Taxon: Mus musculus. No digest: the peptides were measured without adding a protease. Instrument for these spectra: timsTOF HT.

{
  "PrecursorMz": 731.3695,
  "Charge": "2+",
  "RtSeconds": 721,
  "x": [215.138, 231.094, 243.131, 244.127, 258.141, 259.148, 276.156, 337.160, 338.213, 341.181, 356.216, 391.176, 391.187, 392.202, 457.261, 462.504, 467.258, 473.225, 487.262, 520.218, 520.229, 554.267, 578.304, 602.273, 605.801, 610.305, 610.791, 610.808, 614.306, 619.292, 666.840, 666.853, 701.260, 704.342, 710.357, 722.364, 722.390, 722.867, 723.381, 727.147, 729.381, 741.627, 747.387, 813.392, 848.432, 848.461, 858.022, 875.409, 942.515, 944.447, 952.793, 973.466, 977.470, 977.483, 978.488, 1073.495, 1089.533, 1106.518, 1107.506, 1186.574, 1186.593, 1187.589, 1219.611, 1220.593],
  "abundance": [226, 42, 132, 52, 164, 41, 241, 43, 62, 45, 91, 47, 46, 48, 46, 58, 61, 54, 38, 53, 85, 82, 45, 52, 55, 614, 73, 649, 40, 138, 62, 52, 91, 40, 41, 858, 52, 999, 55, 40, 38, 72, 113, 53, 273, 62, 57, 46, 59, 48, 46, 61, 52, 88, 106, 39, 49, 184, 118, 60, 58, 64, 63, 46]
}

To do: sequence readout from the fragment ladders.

Precursor m/z 731.3695 at 2+ works out to 1460.724 Da neutral mass.

y ladder (C-terminus first), start = water + proton (19.018):
y2 276.156: +257.138 = a gap (could be E + K, or R + T, in either order)
y3 391.187: +115.031 = D
y4 520.229: +129.042 = E
y5 619.292: +99.063 = V
y6 747.387: +128.095 = K
y7 848.432: +101.045 = T
y8 977.483: +129.051 = E
y9 1106.518: +129.035 = E
y10 1219.611: +113.093 = L/I
Delta (MH+ - last y): 242.12 = a gap (could be E + L/I, or K + N, or N + Q, in either order)

With a proton (1.007) as the starting point, the b ladder from the N-terminus reads:
b2 243.131: +242.124 = a gap (could be E + L/I, or K + N, in either order)
b3 356.216: +113.085 = L/I
b5 614.306: +258.090 = perhaps E + E
b ion 942.515: +328.209 = an unresolved gap
b ion 1186.593: +244.078 = a gap (could be D + E, or M(+15.99) + P, in either order)
Taking water and the last b ion from MH+ leaves 257.13 = a gap (could be A + W, or E + K, in either order)

Reading, N- to C-terminus: <242.124>LEETKVED<257.138> (unresolved stretches are given as masses). Read L as L or I.

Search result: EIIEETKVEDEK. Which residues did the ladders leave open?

Gap 242.124 -> EI (242.127)
Gap 257.138 -> EK (257.138)
Total: 1460.725 Da calculated, 1460.724 Da from the precursor.

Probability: 0.99
Fragment matches:
  215.138 a2+
  243.131 b2+
  258.141 y2-H2O+
  276.156 y2+
  338.213 b3-H2O+
  356.216 b3+
  391.187 y3+
  467.258 b4-H2O+
  473.225 IEET internal
  520.229 y4+
  602.273 y5-NH3+
  610.305 y10++
  610.808 y10++ isotope
  614.306 b5+
  619.292 y5+
  666.853 y11++
  722.364 precursor-H2O++
  722.867 precursor-NH3++
  729.381 y6-H2O+
  747.387 y6+
  848.432 y7+
  942.515 b8+
  977.483 y8+
  978.488 y8+ isotope
  1106.518 y9+
  1186.593 b10+
  1187.589 b10+ isotope
  1219.611 y10+